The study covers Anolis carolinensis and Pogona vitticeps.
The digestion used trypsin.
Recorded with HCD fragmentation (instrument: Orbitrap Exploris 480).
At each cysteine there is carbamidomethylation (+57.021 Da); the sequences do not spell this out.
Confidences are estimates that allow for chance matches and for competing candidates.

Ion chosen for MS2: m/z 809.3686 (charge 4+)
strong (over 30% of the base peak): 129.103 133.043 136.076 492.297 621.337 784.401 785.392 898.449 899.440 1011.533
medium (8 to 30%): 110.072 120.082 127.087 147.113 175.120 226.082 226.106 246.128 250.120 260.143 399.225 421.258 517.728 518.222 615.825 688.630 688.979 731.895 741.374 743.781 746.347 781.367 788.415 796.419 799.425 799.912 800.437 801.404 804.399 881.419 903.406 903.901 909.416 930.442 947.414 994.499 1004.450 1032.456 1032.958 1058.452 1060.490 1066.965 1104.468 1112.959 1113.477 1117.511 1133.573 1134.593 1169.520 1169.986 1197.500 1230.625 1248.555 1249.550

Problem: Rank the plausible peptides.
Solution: MKEEEVEELMKGQEDSNGCINYEAFVR, probability 98%

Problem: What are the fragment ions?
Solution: 120.08 is Imm-F, 133.04 is Imm-C(cam), 136.08 is Imm-Y, 175.12 is y1, 260.14 is b2, 421.26 is y3, 492.30 is y4, 518.22 is b4, 621.34 is y5, 688.63 is b18^3, 746.35 is b6, 781.37 is b13^2, 784.40 is y6, 881.42 is y7-17, 898.45 is y7, 903.41 is b15^2, 903.90 is b15^2 iso1, 994.50 is y8-17, 1011.53 is y8, 1032.46 is b18^2, 1032.96 is b18^2 iso1, 1117.51 is b9, 1248.56 is b10, 1249.55 is b10 iso1

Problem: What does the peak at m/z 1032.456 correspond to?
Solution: Peak m/z 1032.456 -> b18^2: the first 18 residues (MKEEEVEELMKGQEDSNG), charge 2+.

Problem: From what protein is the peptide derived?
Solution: Calglandulin (MYL1, A0A6J0SRC1, Pogona vitticeps), residues 158 to 184.

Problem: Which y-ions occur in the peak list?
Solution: y1, y3, y4, y5, y6, y7 and y8.